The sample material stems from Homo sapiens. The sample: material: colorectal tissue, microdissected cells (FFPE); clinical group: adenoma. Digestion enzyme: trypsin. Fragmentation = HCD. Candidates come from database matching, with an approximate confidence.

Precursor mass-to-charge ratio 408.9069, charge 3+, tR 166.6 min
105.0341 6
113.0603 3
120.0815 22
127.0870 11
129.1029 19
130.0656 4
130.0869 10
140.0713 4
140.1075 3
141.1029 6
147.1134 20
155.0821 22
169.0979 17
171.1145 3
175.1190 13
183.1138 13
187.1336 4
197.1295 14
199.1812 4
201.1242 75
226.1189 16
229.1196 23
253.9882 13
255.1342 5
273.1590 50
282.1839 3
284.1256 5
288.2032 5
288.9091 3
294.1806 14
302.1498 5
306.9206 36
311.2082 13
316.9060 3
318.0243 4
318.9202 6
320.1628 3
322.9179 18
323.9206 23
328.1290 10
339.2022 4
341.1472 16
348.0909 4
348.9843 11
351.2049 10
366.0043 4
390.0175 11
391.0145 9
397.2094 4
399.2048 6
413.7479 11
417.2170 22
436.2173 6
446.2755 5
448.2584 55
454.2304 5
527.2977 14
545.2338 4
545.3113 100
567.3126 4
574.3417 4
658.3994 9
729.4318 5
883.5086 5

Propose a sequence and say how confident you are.
#1 DLIGPALPPGFK (prob. 0.99)

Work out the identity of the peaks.
120.0815,imm F
127.0870,internal GP-CO
129.1029,y1-H2O
130.0869,y1-NH3
141.1029,internal PA-CO
147.1134,y1
155.0821,internal GP
169.0979,internal PA
171.1145,internal IG
201.1242,a2
226.1189,internal GPA
229.1196,b2
273.1590,y5^2+
282.1839,internal PAL
294.1806,y2
302.1498,internal PGF
339.2022,internal IGPA
351.2049,y3
399.2048,internal PPGF
413.7479,y8^2+
448.2584,y4
545.3113,y5
567.3126,b6
658.3994,y6
729.4318,y7
883.5086,y9

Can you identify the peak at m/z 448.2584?
It is y4 at m/z 448.2584: the last 4 residues (PGFK), charge 1+.

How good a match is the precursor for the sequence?
The expected m/z is 408.9044, making the error +6.1 ppm.

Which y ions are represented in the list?
y1, y2, y3, y4, y5, y6, y7, y8 and y9.

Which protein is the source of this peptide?
GPALPP motifs-containing protein 1 (GPALPP1, Q8IXQ4), residues 4 to 15.